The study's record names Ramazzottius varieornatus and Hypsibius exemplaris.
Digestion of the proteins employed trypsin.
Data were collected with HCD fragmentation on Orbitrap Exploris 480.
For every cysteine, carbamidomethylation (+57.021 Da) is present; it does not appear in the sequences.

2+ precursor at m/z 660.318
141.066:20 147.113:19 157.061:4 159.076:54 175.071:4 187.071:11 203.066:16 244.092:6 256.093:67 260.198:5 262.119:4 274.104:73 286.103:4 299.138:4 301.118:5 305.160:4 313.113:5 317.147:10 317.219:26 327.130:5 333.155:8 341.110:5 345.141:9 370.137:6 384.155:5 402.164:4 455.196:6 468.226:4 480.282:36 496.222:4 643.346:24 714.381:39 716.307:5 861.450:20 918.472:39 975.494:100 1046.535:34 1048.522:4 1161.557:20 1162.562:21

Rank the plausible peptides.
ASDAGGFAYYGIK
Reliability: 99%
Also possible: nothing close

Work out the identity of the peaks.
y9 at 975.49, b3 at 274.10, b3-H2O at 256.09, b2 at 159.08, y6 at 714.38, y8 at 918.47, y4 at 480.28, y10 at 1046.54, y3 at 317.22, y5 at 643.35, y11 13C at 1162.56, y7 at 861.45, b2-H2O at 141.07, y11 at 1161.56, y1 at 147.11, internal SD at 203.07, internal DA at 187.07, a4 at 317.15, b4 at 345.14, internal AGGF at 333.16, internal DAG at 244.09, internal AYYG at 455.20, b4-H2O at 327.13, b5-H2O at 384.16, y2 at 260.20, internal SD-CO at 175.07, b5 at 402.16, internal GGF at 262.12

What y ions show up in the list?
y1, y2, y3, y4, y5, y6, y7, y8, y9, y10 and y11.

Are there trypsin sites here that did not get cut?
No missed sites.

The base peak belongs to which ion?
At m/z 975.494: y9, corresponding to the last 9 residues (GGFAYYGIK), charge 1+.